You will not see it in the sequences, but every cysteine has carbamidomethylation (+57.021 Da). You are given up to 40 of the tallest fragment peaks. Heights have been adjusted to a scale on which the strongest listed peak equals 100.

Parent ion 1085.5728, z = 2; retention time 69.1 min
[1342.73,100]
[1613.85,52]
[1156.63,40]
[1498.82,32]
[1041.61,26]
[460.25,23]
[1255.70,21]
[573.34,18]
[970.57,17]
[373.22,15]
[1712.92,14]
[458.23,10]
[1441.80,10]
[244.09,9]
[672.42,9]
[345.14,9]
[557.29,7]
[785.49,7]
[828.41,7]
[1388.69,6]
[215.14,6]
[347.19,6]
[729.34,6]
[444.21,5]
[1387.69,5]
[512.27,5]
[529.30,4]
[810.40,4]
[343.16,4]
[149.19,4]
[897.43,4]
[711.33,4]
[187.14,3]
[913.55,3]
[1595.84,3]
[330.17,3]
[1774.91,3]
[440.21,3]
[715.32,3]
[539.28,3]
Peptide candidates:
- LTDQVDGVSVDAGQLVLSPTR | very strong
Elemental formula: C92H156N26O34
Theoretical neutral mass: 2169.1277 Da
Precursor mass error: +1.5 ppm
Intensity explained: 92%
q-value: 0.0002
From protein: Phosphoribosylformylglycinamidine cyclo-ligase (purM, D8DWU8)
Position in protein: 245-265
Organism: Segatella baroniae
Neutral mass: 2169.131 Da
Fragment assignments:
187.14 a2
215.14 b2
244.09 internal DQ
330.17 b3
343.16 internal DQV
345.14 internal TDQ
373.22 y3
440.21 b4-H2O
444.21 internal TDQV
458.23 b4
460.25 y4
529.30 a5
539.28 b5-H2O
557.29 b5
573.34 y5
711.33 b7-H2O
729.34 b7
785.49 y7
810.40 b8-H2O
828.41 b8
897.43 b9-H2O
913.55 y8
970.57 y9
1041.61 y10
1156.63 y11
1255.70 y12
1342.73 y13
1441.80 y14
1498.82 y15
1595.84 y16-H2O
1613.85 y16
1712.92 y17

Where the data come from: Biological source: Segatella baroniae B14. Sample conditions: strain: B14; material: cells; medium: M2-B. Proteolysis was carried out with trypsin. Fragmentation was carried out by HCD, with Q Exactive HF as the instrument.